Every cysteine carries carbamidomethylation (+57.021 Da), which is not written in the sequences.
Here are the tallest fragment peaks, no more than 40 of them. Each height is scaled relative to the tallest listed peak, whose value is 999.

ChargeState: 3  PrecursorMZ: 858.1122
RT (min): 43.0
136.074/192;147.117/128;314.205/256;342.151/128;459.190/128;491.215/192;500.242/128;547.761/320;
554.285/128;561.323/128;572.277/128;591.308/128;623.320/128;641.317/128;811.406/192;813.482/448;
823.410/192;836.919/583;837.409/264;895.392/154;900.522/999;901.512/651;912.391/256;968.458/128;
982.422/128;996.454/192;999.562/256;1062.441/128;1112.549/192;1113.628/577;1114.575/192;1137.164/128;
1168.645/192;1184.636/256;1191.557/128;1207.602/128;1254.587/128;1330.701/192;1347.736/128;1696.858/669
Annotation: y1 +K 147.117, y7 813.482, y8 +S 900.522, y9 +V 999.562, y10 +N 1113.628, y11 +A 1184.636, y12 +Y 1347.736, b8 912.391, b10 +SL 1112.549, y12-NH3 1330.701, b8-NH3 895.392, b9-NH3 982.422, b11-H2O 1207.602, internal-DNTQ 459.190, internal-PDDIL 554.285, imm Y 136.074, y8 M+1 901.512
Call: NPEDNTQISLLYANVSPDDILLK
Confidence: 90%
PTMs: none
Molecular formula: C113H182N28O40
Monoisotopic mass: 2571.3068 Da
Precursor error: +3.1 ppm
Intensity explained: 51%
Bonds covered: 9 of 22
Source protein: NADH-cytochrome b5 reductase-like protein (CBR2, P83291)
Location: 213-235
Neutral mass: 2571.315 Da

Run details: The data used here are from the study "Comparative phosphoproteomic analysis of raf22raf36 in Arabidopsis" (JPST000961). Taxon: Arabidopsis thaliana. Proteins were cut into peptides with trypsin. Note that the instrument was TripleTOF 5600.